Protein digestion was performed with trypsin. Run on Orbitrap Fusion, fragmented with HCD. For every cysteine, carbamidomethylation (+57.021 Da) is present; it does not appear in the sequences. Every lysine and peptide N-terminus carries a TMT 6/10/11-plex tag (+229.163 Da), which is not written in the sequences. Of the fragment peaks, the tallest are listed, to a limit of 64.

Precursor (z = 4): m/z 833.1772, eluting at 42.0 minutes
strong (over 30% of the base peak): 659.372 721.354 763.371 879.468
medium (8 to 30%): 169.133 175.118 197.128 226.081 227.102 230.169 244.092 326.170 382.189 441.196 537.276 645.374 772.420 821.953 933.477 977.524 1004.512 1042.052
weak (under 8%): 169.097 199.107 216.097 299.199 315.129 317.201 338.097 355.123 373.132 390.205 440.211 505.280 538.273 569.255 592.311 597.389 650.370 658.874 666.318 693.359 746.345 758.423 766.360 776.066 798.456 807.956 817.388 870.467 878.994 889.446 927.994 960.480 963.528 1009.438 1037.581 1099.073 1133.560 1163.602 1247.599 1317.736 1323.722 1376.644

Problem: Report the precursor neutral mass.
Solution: 3328.680 Da, calculated as (m/z − 1.00728) × 4.

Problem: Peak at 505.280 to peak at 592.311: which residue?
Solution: For a gap of 87.031, the match is serine (S), with residue mass 87.032.

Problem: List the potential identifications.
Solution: STSSEPAAKPEVDPVENEAVAPEFTNR
How sure: secure

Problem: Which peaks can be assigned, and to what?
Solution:
175.12	y1
390.21	y3
537.28	y4
666.32	y5
763.37	y6
382.19	y6²⁺
933.48	y8
1004.51	y9
1133.56	y10
1247.60	y11
1376.64	y12
317.20	b1
505.28	b3
592.31	b4
721.35	b5
889.45	b7
960.48	b8
1317.74	b9
659.37	b9²⁺
772.42	b11²⁺
821.95	b12²⁺
879.47	b13²⁺
927.99	b14²⁺
977.52	b15²⁺
1042.05	b16²⁺
1099.07	b17²⁺
746.35	y6-NH3
817.39	y7-NH3
650.37	b9-H2O²⁺
693.36	a5
169.10	int. PA
169.13	int. PV-CO
197.13	int. PV
199.11	int. EP-CO
216.10	int. TN
226.08	int. EN-H2O
227.10	int. EP
244.09	int. EN
315.13	int. NEA
326.17	int. PEV
355.12	int. ENE-H2O
373.13	int. ENE
440.21	int. PVEN
441.20	int. PEVD
569.26	int. PVENE
597.39	int. PAAK
230.17	intact tag

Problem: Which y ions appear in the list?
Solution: y1, y3, y4, y5, y6, y8, y9, y10, y11 and y12.